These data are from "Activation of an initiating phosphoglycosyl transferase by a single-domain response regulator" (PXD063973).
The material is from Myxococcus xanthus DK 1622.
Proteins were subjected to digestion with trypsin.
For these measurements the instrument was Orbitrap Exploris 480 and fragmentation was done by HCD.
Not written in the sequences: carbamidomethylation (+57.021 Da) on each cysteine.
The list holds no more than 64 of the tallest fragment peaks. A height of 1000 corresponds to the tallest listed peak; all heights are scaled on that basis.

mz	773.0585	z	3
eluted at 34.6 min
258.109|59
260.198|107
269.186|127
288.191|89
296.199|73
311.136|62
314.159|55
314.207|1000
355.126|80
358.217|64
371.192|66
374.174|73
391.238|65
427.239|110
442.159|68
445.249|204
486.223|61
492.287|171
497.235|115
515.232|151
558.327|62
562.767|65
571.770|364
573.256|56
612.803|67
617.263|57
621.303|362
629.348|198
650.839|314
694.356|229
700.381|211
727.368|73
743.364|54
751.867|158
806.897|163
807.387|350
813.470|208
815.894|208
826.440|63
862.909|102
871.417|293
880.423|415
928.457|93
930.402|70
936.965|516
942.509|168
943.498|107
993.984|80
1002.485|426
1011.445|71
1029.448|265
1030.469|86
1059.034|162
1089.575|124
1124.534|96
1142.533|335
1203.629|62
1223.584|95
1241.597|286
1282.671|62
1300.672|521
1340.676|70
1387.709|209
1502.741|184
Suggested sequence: SLLMLEQDSPNFELAHTMLK, probability 99%
Calculated monoisotopic mass: 2316.1494 Da
Cleavages seen: 17 of 19
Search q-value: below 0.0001
Organism: Myxococcus xanthus
Stretches of unproven order: S1-L2, L19-K20
Fragment ions:
258.109  int. EQ
260.198  y2
296.199  b3-H2O
314.207  b3
358.217  int. LLM
371.192  int. LEQ
374.174  int. MLE
391.238  y3
427.239  b4-H2O
445.249  b4
486.223  int. LEQD
492.287  y4
558.327  b5
629.348  y5
650.839  y11^2
694.356  y12^2
700.381  y6
743.364  y13-NH3^2
751.867  y13^2
806.897  y14-H2O^2
807.387  y14-NH3^2
813.470  y7
815.894  y14^2
871.417  y15-H2O^2
880.423  y15^2
928.457  y16-NH3^2
936.965  y16^2
942.509  y8
993.984  y17-NH3^2
1002.485  y17^2
1059.034  y18^2
1089.575  y9
1203.629  y10
1282.671  y11-H2O
1300.672  y11
1387.709  y12
1502.741  y13